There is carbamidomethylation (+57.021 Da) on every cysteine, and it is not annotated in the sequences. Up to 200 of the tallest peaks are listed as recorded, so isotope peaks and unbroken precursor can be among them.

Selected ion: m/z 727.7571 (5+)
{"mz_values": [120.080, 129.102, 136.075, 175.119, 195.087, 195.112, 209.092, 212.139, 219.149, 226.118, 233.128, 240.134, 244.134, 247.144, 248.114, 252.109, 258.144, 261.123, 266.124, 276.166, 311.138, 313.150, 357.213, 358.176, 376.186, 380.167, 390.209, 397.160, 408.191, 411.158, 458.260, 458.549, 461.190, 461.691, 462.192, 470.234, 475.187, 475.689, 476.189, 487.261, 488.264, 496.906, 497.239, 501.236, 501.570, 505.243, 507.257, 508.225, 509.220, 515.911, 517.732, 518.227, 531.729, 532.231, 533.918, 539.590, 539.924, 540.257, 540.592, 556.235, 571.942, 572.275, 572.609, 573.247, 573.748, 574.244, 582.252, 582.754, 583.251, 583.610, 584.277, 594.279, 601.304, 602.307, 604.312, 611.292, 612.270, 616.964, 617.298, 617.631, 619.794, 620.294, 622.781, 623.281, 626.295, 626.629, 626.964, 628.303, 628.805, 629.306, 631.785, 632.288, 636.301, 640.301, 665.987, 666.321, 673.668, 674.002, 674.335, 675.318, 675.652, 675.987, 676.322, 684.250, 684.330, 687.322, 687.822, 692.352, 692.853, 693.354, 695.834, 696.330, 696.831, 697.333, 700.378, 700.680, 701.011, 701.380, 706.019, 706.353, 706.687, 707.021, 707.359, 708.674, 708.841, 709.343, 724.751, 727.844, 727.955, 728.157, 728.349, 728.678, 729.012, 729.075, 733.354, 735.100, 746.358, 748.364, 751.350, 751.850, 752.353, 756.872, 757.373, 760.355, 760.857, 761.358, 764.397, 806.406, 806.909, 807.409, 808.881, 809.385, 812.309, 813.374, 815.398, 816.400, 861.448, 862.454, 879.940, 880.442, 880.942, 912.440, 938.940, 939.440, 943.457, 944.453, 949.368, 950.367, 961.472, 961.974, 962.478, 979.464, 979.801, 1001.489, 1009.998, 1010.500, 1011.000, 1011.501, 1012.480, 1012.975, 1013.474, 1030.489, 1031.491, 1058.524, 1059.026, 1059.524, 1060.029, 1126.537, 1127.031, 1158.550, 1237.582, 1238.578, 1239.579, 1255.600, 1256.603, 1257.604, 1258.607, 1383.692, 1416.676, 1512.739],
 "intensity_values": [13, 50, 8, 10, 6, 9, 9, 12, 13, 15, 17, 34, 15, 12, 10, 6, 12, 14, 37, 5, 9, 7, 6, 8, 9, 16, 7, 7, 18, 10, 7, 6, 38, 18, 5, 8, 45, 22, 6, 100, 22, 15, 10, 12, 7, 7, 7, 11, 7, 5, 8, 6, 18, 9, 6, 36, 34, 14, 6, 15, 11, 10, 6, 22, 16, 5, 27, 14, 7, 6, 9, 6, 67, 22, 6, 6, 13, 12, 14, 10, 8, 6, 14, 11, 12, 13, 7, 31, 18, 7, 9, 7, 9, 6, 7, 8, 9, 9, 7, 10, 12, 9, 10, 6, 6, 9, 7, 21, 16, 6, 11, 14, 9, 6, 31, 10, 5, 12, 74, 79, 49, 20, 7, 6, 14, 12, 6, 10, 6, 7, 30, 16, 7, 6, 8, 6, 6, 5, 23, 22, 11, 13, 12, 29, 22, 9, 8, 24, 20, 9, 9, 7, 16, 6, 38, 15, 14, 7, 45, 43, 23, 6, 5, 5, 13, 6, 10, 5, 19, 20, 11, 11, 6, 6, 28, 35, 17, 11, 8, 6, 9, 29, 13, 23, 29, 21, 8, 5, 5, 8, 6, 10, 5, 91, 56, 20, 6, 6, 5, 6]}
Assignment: AGHNQCSGHLTVKEPPYFVEKPQSQDVNPNTR (high)
Mods: only the fixed ones
Theoretical neutral mass: 3633.7383 Da
Precursor error: +3.0 ppm
Share of listed intensity explained: 81%
Protein: Titin (TTN, Q8WZ42)
Protein's organism: Homo sapiens
Residues the ladder does not order: A1-H3, C6-G8
Assigned peaks:
- 120.080: Imm-F
- 136.075: Imm-Y
- 175.119: y(1)
- 195.087: internal-GH
- 195.112: internal-PP
- 219.149: internal-FV-28
- 226.118: internal-PQ
- 233.128: internal-PY-28
- 240.134: internal-KE-18
- 244.134: y(4)^2
- 247.144: internal-FV
- 248.114: b(3)-18
- 252.109: internal-HN
- 258.144: internal-KE
- 261.123: internal-PY
- 266.124: b(3)
- 276.166: y(2)
- 311.138: internal-YF
- 313.150: internal-PQS
- 357.213: internal-VKE
- 358.176: internal-PPY
- 376.186: internal-FVE
- 380.167: b(4)
- 390.209: y(3)
- 408.191: internal-PYF
- 458.260: internal-TVKE
- 470.234: y(4)-17
- 475.187: b(9)^2
- 475.689: b(9)^2 iso1
- 476.189: b(9)^2 iso2
- 487.261: y(4)
- 488.264: y(4) iso1
- 505.243: internal-PPYF
- 507.257: internal-PYFV
- 508.225: b(5)
- 531.729: b(10)^2
- 532.231: b(10)^2 iso1
- 539.590: b(15)^3
- 539.924: b(15)^3 iso1
- 540.257: b(15)^3 iso2
- 540.592: b(15)^3 iso3
- 556.235: internal-PQSQD
- 571.942: b(16)^3
- 572.275: b(16)^3 iso1
- 572.609: b(16)^3 iso2
- 573.247: b(11)-18^2
- 573.748: b(11)-18^2 iso1
- 582.252: b(11)^2
- 582.754: b(11)^2 iso1
- 583.251: b(11)^2 iso2
- 584.277: y(5)-17
- 601.304: y(5)
- 602.307: y(5) iso1
- 604.312: internal-PPYFV
- 619.794: y(11)-17^2
- 620.294: y(11)-17^2 iso1
- 622.781: b(12)-18^2
- 623.281: b(12)-18^2 iso1
- 626.295: b(17)^3
- 626.629: b(17)^3 iso1
- 626.964: b(17)^3 iso2
- 628.303: y(11)^2
- 628.805: y(11)^2 iso1
- 629.306: y(11)^2 iso2
- 631.785: b(12)^2
- 632.288: b(12)^2 iso1
- 636.301: internal-PYFVE
- 673.668: y(17)^3
- 674.002: y(17)^3 iso1
- 674.335: y(17)^3 iso2
- 675.318: b(18)^3
- 675.652: b(18)^3 iso1
- 675.987: b(18)^3 iso2
- 676.322: b(18)^3 iso3
- 687.322: b(13)-17^2
- 687.822: b(13)-17^2 iso1
- 692.352: y(12)^2
- 692.853: y(12)^2 iso1
- 693.354: y(12)^2 iso2
- 695.834: b(13)^2
- 696.330: b(13)^2 iso1
- 696.831: b(13)^2 iso2
- 697.333: b(13)^2 iso3
- 700.378: y(6)
- 701.380: y(6) iso1
- 706.019: y(18)^3
- 706.353: y(18)^3 iso1
- 706.687: y(18)^3 iso2
- 707.021: y(18)^3 iso3
- 733.354: internal-PPYFVE
- 748.364: y(13)-17^2
- 751.350: b(20)^3
- 756.872: y(13)^2
- 757.373: y(13)^2 iso1
- 760.355: b(14)^2
- 760.857: b(14)^2 iso1
- 761.358: b(14)^2 iso2
- 764.397: internal-PYFVEK
- 806.406: y(14)^2
- 806.909: y(14)^2 iso1
- 807.409: y(14)^2 iso2
- 808.881: b(15)^2
- 809.385: b(15)^2 iso1
- 812.309: b(8)
- 815.398: y(7)
- 816.400: y(7) iso1
- 879.940: y(15)^2
- 880.442: y(15)^2 iso1
- 880.942: y(15)^2 iso2
- 938.940: b(17)^2
- 939.440: b(17)^2 iso1
- 943.457: y(8)
- 944.453: y(8) iso1
- 949.368: b(9)
- 950.367: b(9) iso1
- 961.472: y(16)^2
- 961.974: y(16)^2 iso1
- 962.478: y(16)^2 iso2
- 1001.489: y(17)-17^2
- 1009.998: y(17)^2
- 1010.500: y(17)^2 iso1
- 1011.000: y(17)^2 iso2
- 1011.501: y(17)^2 iso3
- 1012.480: b(18)^2
- 1012.975: b(18)^2 iso1
- 1013.474: b(18)^2 iso2
- 1030.489: y(9)
- 1031.491: y(9) iso1
- 1058.524: y(18)^2
- 1059.026: y(18)^2 iso1
- 1059.524: y(18)^2 iso2
- 1060.029: y(18)^2 iso3
- 1126.537: b(20)^2
- 1127.031: b(20)^2 iso1
- 1158.550: y(10)
- 1237.582: y(11)-18
- 1238.578: y(11)-17
- 1239.579: y(11)-17 iso1
- 1255.600: y(11)
- 1256.603: y(11) iso1
- 1257.604: y(11) iso2
- 1258.607: y(11) iso3
- 1383.692: y(12)
- 1512.739: y(13)

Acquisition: The sample analysed here came from Homo sapiens. Proteins were proteolysed with trypsin. Fragmentation: HCD.